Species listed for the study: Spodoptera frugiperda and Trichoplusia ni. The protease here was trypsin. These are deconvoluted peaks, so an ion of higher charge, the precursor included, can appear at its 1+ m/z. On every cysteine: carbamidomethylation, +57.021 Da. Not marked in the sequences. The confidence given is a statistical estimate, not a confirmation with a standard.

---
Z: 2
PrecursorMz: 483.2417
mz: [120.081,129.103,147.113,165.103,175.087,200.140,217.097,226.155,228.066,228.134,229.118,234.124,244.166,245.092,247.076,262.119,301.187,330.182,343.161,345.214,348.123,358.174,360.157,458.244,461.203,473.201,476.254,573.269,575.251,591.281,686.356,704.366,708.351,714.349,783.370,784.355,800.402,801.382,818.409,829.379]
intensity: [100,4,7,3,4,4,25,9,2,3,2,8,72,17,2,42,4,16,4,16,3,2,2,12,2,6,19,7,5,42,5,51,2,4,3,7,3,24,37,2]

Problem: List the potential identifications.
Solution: FNIDMTPK
Probability correct: 0.99

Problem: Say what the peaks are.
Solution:
120.081: Imm-F
129.103: y1-18
147.113: y1
200.140: int. NI-28
226.155: y2-18
228.134: int. NI
229.118: int. ID
234.124: a2
244.166: y2
245.092: b2-17
247.076: int. DM
262.119: b2
343.161: int. NID
345.214: y3
348.123: int. DMT
358.174: b3-17
360.157: int. IDM
458.244: y4-18
473.201: b4-17
476.254: y4
573.269: y5-18
591.281: y5
686.356: y6-18
704.366: y6
800.402: y7-18
801.382: y7-17
818.409: y7